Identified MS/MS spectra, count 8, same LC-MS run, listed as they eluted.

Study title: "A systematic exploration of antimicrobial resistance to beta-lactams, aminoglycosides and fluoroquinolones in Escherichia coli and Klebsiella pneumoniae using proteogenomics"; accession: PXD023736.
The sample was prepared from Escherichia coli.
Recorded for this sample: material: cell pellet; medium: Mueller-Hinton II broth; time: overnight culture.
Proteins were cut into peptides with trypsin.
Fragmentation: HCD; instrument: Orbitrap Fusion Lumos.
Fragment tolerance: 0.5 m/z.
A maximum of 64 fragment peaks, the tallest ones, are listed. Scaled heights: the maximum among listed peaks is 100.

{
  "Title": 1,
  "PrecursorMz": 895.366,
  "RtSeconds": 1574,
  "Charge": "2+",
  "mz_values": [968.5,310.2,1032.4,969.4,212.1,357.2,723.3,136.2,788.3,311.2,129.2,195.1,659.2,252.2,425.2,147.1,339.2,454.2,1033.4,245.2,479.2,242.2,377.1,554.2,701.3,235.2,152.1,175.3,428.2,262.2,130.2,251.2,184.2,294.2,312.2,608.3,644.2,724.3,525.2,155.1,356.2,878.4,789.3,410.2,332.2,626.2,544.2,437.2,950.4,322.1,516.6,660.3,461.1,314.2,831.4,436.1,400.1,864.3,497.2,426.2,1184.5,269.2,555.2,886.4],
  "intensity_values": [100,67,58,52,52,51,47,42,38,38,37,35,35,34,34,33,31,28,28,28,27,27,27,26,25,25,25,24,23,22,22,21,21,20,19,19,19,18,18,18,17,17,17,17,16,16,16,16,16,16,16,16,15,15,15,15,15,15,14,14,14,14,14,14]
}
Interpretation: NPGSDASEPM(ox)SFEDYK
Probability correct: 99%
Modified residues: oxidation on M10
Formula: C75H108N18O31S
Bond coverage: 10 of 15
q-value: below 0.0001
Precursor neutral mass: 1788.717 Da
Peak annotations: immonium Y at 136.2, y1 at 147.1, a2 at 184.2, b2-17 at 195.1, b2 at 212.1, b3-18 at 251.2, b3-17 at 252.2, b3 at 269.2, y2 at 310.2, b4-17 at 339.2, b4 at 356.2, y3 at 425.2, b5-17 at 454.2, b6-17 at 525.2, y4 at 554.2, y5 at 701.3, y6 at 788.3, y6 M+1 at 789.3, prec-18^2+ at 886.4, y8 at 1032.4, y8 M+1 at 1033.4

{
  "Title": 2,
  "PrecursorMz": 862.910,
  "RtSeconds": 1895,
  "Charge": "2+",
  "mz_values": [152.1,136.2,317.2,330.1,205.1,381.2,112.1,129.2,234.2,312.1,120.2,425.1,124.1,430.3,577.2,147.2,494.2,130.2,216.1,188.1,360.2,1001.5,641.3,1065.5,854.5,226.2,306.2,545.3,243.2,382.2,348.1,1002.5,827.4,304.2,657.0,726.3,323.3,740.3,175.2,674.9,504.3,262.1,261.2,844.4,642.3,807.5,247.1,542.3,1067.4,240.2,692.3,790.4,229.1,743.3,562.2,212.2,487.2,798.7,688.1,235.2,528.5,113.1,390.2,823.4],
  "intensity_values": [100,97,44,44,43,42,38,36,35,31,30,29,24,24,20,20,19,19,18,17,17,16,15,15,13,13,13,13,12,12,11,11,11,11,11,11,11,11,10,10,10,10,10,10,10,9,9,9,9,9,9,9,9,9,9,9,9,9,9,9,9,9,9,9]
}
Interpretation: GM(ox)VNNKFNYFIM(ox)SK
Probability correct: 99%
Modified residues: oxidation on M2 and oxidation on M12
Formula: C77H117N19O22S2
Bond coverage: 9 of 13
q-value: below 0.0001
Precursor neutral mass: 1723.805 Da
Peak annotations: immonium F at 120.2, y1-18 at 129.2, immonium Y at 136.2, y1 at 147.2, b2 at 205.1, y2-18 at 216.1, y2 at 234.2, b3 at 304.2, y3 at 381.2, y3 M+1 at 382.2, a4 at 390.2, y4 at 494.2, a5 at 504.3, y5 at 641.3, b7-17 at 790.4, b7 at 807.5, y8 at 1065.5, b9-17 at 1067.4

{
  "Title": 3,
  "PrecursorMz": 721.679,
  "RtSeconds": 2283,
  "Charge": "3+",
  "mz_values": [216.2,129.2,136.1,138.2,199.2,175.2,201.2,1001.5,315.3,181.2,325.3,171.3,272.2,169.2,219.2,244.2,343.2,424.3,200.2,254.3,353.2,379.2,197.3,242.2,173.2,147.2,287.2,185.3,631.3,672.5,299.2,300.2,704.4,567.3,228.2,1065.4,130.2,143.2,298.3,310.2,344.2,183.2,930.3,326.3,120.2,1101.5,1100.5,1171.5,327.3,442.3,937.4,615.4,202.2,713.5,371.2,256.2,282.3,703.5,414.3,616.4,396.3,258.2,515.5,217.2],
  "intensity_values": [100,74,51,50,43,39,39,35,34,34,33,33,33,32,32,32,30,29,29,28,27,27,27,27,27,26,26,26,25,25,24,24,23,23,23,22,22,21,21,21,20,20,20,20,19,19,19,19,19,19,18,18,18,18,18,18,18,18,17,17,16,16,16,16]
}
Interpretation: SQAGLTVVTAAVAM(ox)TDHDGM(ox)R
Probability correct: 90%
Modified residues: oxidation on M14 and oxidation on M20
Formula: C87H147N27O33S2
Bond coverage: 8 of 20
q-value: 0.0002
Precursor neutral mass: 2162.015 Da
Peak annotations: y1 at 175.2, b2-17 at 199.2, b2 at 216.2, b3 at 287.2, y3 at 379.2, y7^2+ at 424.3, y5 at 631.3, y13^2+ at 704.4, y9 at 1065.4

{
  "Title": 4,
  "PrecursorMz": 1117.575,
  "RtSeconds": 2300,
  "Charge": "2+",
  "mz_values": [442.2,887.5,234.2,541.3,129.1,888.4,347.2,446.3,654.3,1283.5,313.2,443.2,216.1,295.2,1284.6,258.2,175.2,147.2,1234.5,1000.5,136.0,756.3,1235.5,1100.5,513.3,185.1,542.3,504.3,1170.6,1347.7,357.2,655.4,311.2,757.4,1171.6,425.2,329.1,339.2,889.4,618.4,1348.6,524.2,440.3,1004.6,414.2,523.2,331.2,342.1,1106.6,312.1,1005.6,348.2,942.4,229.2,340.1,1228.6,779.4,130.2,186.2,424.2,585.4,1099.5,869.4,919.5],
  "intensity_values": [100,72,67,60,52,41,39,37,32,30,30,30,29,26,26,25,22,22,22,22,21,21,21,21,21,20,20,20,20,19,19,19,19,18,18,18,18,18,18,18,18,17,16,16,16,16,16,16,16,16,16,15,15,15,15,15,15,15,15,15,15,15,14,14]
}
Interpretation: KINM(ox)M(ox)EQVLDIPSQEVISK
Probability correct: 90%
Modified residues: oxidation on M4 and oxidation on M5
Formula: C95H164N24O33S2
Bond coverage: 8 of 18
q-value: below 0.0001
Precursor neutral mass: 2233.135 Da
Peak annotations: y1-18 at 129.1, y1 at 147.2, y2-18 at 216.1, y2 at 234.2, y3-18 at 329.1, b3-17 at 339.2, y3 at 347.2, y4 at 446.3, b6 at 779.4, y8-18 at 869.4, y8 at 887.5, y8 M+1 at 888.4, y9 at 1000.5, y11 at 1228.6, b10 at 1234.5, b10 M+1 at 1235.5, b11 at 1347.7, b11 M+1 at 1348.6

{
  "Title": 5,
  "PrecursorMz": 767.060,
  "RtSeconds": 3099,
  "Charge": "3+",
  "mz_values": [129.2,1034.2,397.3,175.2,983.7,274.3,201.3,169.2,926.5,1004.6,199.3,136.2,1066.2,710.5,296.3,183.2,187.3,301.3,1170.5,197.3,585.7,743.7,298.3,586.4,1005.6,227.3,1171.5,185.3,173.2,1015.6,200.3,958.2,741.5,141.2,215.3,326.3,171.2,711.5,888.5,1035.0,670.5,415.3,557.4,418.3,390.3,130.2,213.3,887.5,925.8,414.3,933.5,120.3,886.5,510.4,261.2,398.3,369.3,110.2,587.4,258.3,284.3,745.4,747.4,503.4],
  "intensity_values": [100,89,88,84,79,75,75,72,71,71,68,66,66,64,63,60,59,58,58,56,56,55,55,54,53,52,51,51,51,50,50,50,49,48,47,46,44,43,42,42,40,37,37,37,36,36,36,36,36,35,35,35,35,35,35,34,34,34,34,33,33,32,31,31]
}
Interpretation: APTDGEQDRALM(ox)QEALLAVVR
Probability correct: 99%
Modified residues: oxidation on M12
Formula: C96H163N29O34S
Bond coverage: 8 of 20
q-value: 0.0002
Precursor neutral mass: 2298.158 Da
Peak annotations: a2 at 141.2, b2 at 169.2, y1 at 175.2, y2 at 274.3, y5 at 557.4, y6 at 670.5, y7 at 741.5, y13^2+ or y20^3+ at 743.7, y17^2+ at 958.2, y18^2+ at 1015.6, y19^2+ at 1066.2

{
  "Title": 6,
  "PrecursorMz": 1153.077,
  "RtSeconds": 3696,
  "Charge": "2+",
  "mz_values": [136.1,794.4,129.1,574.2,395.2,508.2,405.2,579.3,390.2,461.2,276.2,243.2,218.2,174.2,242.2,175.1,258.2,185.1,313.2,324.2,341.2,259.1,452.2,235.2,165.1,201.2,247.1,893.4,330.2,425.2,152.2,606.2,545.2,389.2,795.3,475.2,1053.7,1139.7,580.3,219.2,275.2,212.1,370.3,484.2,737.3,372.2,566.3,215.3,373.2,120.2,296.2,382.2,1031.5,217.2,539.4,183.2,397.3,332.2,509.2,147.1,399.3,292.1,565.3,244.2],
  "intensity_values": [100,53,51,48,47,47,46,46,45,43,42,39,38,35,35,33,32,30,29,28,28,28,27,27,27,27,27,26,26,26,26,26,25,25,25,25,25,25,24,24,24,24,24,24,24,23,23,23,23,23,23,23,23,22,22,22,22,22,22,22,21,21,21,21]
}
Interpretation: M(ox)QENSPLLQLQNVGYLAGDAK
Probability correct: 99%
Modified residues: oxidation on M1
Formula: C99H161N27O34S
Bond coverage: 11 of 20
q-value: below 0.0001
Precursor neutral mass: 2304.139 Da
Peak annotations: a1 at 120.2, y1-18 at 129.1, immonium Y at 136.1, y1 at 147.1, y2-17 at 201.2, y2 at 218.2, b2-18 at 258.2, b2 at 276.2, y4-18 at 372.2, y4 at 390.2, b3 at 405.2, y5 at 461.2, y6 at 574.2, b5 at 606.2, y7 at 737.3, y8 at 794.4, y8 M+1 at 795.3, y9 at 893.4

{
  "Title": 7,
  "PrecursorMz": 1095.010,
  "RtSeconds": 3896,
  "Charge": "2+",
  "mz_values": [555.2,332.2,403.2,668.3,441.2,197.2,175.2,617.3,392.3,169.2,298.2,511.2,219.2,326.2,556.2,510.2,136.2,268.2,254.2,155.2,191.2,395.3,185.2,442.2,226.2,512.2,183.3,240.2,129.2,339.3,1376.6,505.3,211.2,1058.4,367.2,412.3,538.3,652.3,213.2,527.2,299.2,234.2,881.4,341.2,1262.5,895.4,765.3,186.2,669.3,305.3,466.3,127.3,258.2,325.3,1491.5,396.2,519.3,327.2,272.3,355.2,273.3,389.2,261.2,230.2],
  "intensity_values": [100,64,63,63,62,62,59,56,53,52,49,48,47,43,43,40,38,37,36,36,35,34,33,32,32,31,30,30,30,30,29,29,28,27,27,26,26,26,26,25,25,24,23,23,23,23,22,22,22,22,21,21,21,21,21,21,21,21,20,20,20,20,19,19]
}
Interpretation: M(ox)AIGPVIDNGFYYDVDLDR
Probability correct: 99%
Modified residues: oxidation on M1
Formula: C98H145N23O32S
Bond coverage: 11 of 18
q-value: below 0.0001
Precursor neutral mass: 2188.005 Da
Peak annotations: immonium Y at 136.2, y1 at 175.2, a2 at 191.2, b2 at 219.2, y2-18 at 272.3, b3 at 332.2, b4 at 389.2, y3 at 403.2, y5 at 617.3, y7 at 895.4, y8 at 1058.4, y10 at 1262.5, y11 at 1376.6, y12 at 1491.5

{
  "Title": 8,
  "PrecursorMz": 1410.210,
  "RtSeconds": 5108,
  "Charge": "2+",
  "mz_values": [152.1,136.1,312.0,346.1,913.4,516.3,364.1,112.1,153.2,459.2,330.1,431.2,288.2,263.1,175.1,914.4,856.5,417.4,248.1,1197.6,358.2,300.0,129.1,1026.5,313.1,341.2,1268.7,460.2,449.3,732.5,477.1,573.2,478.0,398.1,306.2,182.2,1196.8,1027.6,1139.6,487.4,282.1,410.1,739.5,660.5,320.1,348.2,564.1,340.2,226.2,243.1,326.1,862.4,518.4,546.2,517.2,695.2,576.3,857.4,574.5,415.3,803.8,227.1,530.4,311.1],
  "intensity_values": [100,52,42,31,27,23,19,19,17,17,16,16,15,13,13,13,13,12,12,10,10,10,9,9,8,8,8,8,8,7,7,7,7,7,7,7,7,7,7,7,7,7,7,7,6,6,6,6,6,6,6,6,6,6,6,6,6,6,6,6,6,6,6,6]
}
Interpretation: DM(ox)TIVALTGYDGGELAGLLGPQDVEIR
Probability correct: 99%
Modified residues: oxidation on M2
Formula: C122H199N31O43S
Bond coverage: 13 of 26
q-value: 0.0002
Precursor neutral mass: 2818.405 Da
Peak annotations: immonium Y at 136.1, y1 at 175.1, b2 at 263.1, y2 at 288.2, b3-18 at 346.1, b3 at 364.1, y3 at 417.4, a4 at 449.3, b4-18 at 459.2, b4 at 477.1, y4 at 516.3, y4 M+1 at 517.2, b5 at 576.3, a7 at 732.5, y7 at 856.5, y7 M+1 at 857.4, y8 at 913.4, y8 M+1 at 914.4, y9 at 1026.5, y9 M+1 at 1027.6, y10 at 1139.6, y11 at 1196.8